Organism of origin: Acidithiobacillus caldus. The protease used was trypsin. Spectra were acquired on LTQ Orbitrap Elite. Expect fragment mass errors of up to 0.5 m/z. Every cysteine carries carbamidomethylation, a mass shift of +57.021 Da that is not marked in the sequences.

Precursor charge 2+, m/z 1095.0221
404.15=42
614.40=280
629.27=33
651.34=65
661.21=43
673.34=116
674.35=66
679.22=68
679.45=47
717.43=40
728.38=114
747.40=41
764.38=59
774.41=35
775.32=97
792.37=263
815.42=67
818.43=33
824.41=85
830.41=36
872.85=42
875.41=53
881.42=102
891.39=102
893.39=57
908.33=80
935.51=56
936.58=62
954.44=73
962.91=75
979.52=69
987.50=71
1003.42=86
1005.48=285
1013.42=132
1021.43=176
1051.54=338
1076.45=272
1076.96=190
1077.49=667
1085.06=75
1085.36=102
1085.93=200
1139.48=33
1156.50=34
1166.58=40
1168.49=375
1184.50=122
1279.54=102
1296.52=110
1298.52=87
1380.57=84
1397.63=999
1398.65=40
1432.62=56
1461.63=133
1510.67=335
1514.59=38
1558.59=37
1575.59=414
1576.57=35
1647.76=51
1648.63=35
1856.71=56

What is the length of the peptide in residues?
Its length is 18 residues.

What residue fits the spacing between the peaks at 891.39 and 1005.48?
For a gap of 114.09, the match is asparagine (N), with residue mass 114.04.

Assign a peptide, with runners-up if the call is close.
YTYNHITQYNYNPLAGEK - 99%

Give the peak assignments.
y4 404.15; y6 614.40; a5 651.34; b5-H2O 661.21; b5 679.22; y7 728.38; a6 764.38; b6-H2O 774.41; b6-NH3 775.32; b6 792.37; y14-H2O²⁺ 815.42; y14²⁺ 824.41; b7-H2O 875.41; y15²⁺ 881.42; y8 891.39; b7 893.39; y16²⁺ 962.91; y9-H2O 987.50; b8-H2O 1003.42; y9 1005.48; y17²⁺ 1013.42; b8 1021.43; prec-H2O²⁺ 1085.93; a9 1156.50; b9-H2O 1166.58; y10 1168.49; b9 1184.50; y11-NH3 1279.54; y11 1296.52; b10 1298.52; y12-NH3 1380.57; y12 1397.63; y12 iso1 1398.65; b11 1461.63; y13 1510.67; b12-NH3 1558.59; b12 1575.59; b12 iso1 1576.57; y14 1647.76; y14 iso1 1648.63; b15 1856.71

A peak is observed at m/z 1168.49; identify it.
It is y10 at m/z 1168.49: the last 10 residues (YNYNPLAGEK), charge 1+.

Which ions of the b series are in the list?
b5, b6, b7, b8, b9, b10, b11, b12 and b15.

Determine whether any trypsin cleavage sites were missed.
There are none.